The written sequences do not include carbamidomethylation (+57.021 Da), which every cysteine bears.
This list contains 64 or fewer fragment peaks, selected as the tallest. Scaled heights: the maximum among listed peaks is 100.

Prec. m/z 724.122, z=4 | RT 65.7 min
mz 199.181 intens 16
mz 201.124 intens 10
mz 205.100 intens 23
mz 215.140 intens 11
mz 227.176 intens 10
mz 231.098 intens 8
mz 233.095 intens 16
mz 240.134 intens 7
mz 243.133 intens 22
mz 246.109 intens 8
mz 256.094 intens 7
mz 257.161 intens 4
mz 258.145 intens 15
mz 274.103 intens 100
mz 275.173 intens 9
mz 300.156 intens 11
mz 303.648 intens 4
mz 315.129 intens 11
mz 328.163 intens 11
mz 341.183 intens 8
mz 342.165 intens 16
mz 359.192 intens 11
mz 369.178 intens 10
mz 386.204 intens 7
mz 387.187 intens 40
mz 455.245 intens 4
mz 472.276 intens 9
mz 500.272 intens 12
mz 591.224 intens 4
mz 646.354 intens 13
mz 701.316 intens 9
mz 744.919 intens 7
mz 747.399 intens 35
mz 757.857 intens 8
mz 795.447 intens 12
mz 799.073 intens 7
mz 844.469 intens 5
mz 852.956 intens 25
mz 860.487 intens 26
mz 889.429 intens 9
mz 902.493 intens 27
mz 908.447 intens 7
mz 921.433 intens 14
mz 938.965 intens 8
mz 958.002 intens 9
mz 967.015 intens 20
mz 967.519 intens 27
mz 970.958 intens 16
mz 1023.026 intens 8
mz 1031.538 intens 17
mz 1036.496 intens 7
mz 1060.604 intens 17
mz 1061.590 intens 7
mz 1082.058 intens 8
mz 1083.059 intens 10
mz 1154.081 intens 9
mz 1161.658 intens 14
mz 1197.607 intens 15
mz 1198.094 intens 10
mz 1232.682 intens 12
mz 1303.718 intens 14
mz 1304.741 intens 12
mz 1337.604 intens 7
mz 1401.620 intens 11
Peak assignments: 275.173 y2; 646.354 y5; 747.399 y6; 860.487 y7; 1060.604 y9; 1161.658 y10; 1232.682 y11; 1303.718 y12; 744.919 y14(2+); 795.447 y15(2+); 852.956 y16(2+); 902.493 y17(2+); 967.015 y18(2+); 1031.538 y19(2+); 1082.058 y20(2+); 1154.081 y22(2+); 1197.607 y23(2+); 274.103 b3; 387.187 b4; 500.272 b5; 257.161 y2-H2O; 258.145 y2-NH3; 386.204 y3-H2O; 958.002 y18-H2O(2+); 1023.026 y19-NH3(2+); 256.094 b3-H2O; 369.178 b4-H2O; 908.447 b19-H2O(2+); 246.109 a3; 359.192 a4; 472.276 a5; 199.181 int LL-CO; 201.124 int LS; 215.140 int LT; 227.176 int LL; 231.098 int TE; 243.133 int EL; 300.156 int GEL; 967.519 y18(2+) isotope
Peptide matches: {"SGELLSGSTEEVDTGKAATSLLTNKEQK": "high"}
Chemical formula: C120H205N33O49; Explained intensity: 72%; Bond coverage: 19 of 27; From protein: DUF4230 domain-containing protein (IGS65_009365, A0AAX1K285); Residues: 141-168; Residues whose order the peaks leave open: S1-E3, G7-S8, G15-K16, S20-L21, N24-E26, Q27-K28

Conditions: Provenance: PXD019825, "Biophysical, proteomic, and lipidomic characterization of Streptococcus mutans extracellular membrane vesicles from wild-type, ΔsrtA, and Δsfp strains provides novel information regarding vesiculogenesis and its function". The sample material stems from Streptococcus mutans serotype C. Experimental condition: material: cytoplasmic membrane; medium: Terleckyj defined medium; genotype: srtA deletion. The digestion used trypsin. Spectra from Q Exactive HF.